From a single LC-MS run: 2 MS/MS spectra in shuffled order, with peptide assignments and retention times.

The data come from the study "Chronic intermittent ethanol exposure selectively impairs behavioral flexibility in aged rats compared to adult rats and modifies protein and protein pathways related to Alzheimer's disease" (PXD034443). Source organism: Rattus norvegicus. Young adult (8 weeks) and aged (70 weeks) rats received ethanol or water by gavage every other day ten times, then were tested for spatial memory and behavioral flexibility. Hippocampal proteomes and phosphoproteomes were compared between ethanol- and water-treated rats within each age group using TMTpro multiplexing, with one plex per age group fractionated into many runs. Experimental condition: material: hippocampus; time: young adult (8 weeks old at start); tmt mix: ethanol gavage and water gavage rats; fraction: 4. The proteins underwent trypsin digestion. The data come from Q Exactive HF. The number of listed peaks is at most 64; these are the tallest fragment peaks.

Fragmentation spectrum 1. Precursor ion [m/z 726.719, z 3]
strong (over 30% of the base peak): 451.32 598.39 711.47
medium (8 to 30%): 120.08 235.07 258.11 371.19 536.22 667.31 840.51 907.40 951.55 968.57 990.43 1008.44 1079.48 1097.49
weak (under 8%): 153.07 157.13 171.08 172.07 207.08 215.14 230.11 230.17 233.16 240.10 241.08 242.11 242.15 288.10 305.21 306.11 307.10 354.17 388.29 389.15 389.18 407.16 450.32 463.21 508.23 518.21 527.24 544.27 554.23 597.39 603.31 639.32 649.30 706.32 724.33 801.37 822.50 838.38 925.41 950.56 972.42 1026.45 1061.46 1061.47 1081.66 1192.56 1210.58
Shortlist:
1. M[Oxidation]SATFIGNSTAIQELFK[TMTpro] [confident]
Labelled peaks:
- 451.32: y1
- 598.39: y2
- 711.47: y3
- 840.51: y4
- 968.57: y5
- 1081.66: y6
- 235.07: b2
- 306.11: b3
- 407.16: b4
- 554.23: b5
- 667.31: b6
- 724.33: b7
- 838.38: b8
- 925.41: b9
- 1026.45: b10
- 1097.49: b11
- 1210.58: b12
- 822.50: y4-18
- 950.56: y5-18
- 951.55: y5-17
- 171.08: b2-64
- 242.11: b3-64
- 288.10: b3-18
- 389.15: b4-18
- 536.22: b5-18
- 603.31: b6-64
- 649.30: b6-18
- 706.32: b7-18
- 907.40: b9-18
- 1008.44: b10-18
- 1079.48: b11-18
- 1192.56: b12-18
- 207.08: a2
- 639.32: a6
- 172.07: int. GN
- 230.11: int. QE-28
- 240.10: int. QE-18
- 242.15: int. IQ
- 258.11: int. QE
- 371.19: int. IQE
- 120.08: imm(F)
- 305.21: tag ion
tR = 99.4 min

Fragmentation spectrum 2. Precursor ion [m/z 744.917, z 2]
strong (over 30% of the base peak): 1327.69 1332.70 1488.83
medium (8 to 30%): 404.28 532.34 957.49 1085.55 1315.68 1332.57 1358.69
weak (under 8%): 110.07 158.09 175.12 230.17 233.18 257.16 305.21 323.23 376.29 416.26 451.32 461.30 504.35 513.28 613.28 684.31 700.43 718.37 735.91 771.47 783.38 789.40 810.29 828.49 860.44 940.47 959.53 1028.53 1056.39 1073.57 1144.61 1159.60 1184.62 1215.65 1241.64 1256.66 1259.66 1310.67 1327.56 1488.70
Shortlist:
1. [TMTpro]-VGAPAAGMNAAVR [confident]
Labelled peaks:
- 175.12: y1
- 416.26: y4
- 718.37: y7
- 789.40: y8
- 860.44: y9
- 957.49: y10
- 1028.53: y11
- 1085.55: y12
- 404.28: b1
- 461.30: b2
- 532.34: b3
- 700.43: b5
- 771.47: b6
- 828.49: b7
- 959.53: b8
- 1073.57: b9
- 1144.61: b10
- 1215.65: b11
- 158.09: y1-17
- 257.16: y2-17
- 513.28: y5-17
- 940.47: y10-17
- 376.29: a1
- 504.35: a3
- 735.91: p-18(2+)
- 1488.83: p
- 305.21: tag ion
tR = 54.4 min